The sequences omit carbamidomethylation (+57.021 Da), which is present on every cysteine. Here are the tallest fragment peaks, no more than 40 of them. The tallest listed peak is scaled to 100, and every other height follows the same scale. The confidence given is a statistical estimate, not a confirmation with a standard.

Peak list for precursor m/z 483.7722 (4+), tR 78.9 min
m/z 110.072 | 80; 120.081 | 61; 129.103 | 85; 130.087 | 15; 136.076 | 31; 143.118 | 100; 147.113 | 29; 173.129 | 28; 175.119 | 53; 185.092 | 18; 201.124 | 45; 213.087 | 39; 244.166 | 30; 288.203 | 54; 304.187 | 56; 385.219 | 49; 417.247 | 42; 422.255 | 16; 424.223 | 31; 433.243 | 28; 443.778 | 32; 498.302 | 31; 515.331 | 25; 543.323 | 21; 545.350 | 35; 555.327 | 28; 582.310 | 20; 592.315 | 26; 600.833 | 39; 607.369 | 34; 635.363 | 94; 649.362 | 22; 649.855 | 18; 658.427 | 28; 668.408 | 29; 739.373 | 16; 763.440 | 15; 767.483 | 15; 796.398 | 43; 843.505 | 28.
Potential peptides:
1) LRDLHPDLEGQLKELR (99%)
Mods: none
Theoretical neutral mass: 1931.0589 Da
Mass error: +0.4 ppm
Intensity explained: 52%
Bond coverage: 11 of 15
Neutral mass: 1931.060 Da
Residues whose order the peaks leave open: L1-D3, L8-E9, G10-Q11
What each peak is:
110.072	immonium H
175.119	y1
185.092	internal-PD-CO
213.087	internal-PD
288.203	y2
385.219	b3
417.247	y3
422.255	y7++
424.223	b7++
433.243	y11+++
498.302	b4
543.323	y9++
545.350	y4
592.315	y10-NH3++
600.833	y10++
607.369	a5
635.363	b5
649.362	y11++
658.427	y5
843.505	y7

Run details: The sample was obtained from Homo sapiens. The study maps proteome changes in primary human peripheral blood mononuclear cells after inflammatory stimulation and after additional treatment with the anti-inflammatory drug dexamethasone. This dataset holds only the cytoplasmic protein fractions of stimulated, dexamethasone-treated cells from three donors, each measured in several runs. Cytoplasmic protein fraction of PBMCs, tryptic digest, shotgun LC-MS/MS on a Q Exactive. Recorded for this sample: material: peripheral blood mononuclear cells; treatment: inflammatory stimulation plus dexamethasone; extract: cytoplasmic proteins. Protein cleavage by trypsin. Precursors were fragmented using HCD.